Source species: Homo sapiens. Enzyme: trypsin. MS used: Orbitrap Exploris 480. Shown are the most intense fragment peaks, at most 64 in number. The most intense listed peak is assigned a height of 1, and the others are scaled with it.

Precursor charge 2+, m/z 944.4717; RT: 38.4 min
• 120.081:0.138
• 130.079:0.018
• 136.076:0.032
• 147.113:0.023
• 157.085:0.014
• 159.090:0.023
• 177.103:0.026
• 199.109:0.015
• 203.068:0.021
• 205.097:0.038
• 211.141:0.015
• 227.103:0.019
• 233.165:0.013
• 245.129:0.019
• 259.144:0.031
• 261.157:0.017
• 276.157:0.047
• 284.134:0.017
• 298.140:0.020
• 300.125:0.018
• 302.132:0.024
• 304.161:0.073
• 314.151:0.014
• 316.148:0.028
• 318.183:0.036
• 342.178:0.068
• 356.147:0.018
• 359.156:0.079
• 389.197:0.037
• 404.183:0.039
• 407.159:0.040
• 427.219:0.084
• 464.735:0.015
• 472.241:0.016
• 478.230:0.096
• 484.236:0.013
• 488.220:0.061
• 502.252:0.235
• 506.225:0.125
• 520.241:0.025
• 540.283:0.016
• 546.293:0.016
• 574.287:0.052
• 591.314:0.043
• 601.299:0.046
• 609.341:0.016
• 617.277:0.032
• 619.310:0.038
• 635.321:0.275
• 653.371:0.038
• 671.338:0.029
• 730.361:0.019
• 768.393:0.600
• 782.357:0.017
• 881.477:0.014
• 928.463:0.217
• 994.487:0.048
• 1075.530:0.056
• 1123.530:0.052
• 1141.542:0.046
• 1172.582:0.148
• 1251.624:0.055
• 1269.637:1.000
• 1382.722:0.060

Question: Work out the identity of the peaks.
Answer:
147.113  y1
276.157  y2
502.252  y4
617.277  y5
730.361  y6
928.463  y8
464.735  y8(2+)
1075.530  y9
1172.582  y10
1269.637  y11
635.321  y11(2+)
1382.722  y12
203.068  b2
302.132  b3
359.156  b4
506.225  b5
619.310  b6
484.236  y4-H2O
1251.624  y11-H2O
601.299  b6-H2O
478.230  a5
591.314  a6
177.103  int. GF-CO
199.109  int. PT
205.097  int. GF
227.103  int. PE
245.129  int. PF
318.183  int. GFL
356.147  int. PEE
427.219  int. PTLD
540.283  int. PPFPT
653.371  int. PPFPTL
671.338  int. PFPTLD
120.081  immonium F

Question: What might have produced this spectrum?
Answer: SDVGFLPPFPTLDPEEK, confident